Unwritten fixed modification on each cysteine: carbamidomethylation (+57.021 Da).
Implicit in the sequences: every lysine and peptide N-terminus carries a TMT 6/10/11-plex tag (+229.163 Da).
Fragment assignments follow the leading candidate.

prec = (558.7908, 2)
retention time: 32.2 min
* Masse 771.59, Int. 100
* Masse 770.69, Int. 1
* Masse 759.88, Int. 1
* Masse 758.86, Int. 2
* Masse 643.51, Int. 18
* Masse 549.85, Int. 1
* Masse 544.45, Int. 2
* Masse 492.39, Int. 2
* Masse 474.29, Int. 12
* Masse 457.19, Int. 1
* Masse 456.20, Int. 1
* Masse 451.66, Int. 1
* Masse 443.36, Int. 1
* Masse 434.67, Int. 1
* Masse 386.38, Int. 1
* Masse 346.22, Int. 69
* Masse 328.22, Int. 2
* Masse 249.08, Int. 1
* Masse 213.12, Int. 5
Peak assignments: 346.22 y3 +PDD, 474.29 y4 +Q, 544.45 b3 +NVT, 643.51 b4 +V, 771.59 b5 +Q
Possible identities:
- NVTVQPDD	99%
Mods: only the fixed ones | Theoretical neutral mass: 1115.5662 Da | Precursor mass error: +0.8 ppm | Explained intensity: 90% | Backbone bonds with an ion: 3 of 7 | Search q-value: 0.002 | Protein match: Coatomer subunit beta (COPB1, P53618) | Location: 662-669 | Organism: Homo sapiens | Neutral mass: 1115.567 Da | Specificity: one end was not made by the enzyme

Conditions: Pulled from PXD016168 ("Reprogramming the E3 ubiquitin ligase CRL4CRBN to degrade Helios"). The analysed material came from Homo sapiens. Sample conditions: run type: fraction series; strain: Jurkat; material: cells; health: T-cell acute lymphoblastic leukemia cell line; time: 4 hours; tmt channels: vehicle (DMSO) x3, ALV1 1 µM, ALV2 1 µM; fraction: 21. Peptides were generated by digestion with trypsin. How were the spectra acquired? On Orbitrap Fusion Lumos, using CID. Expect fragment mass errors of up to 0.5 m/z.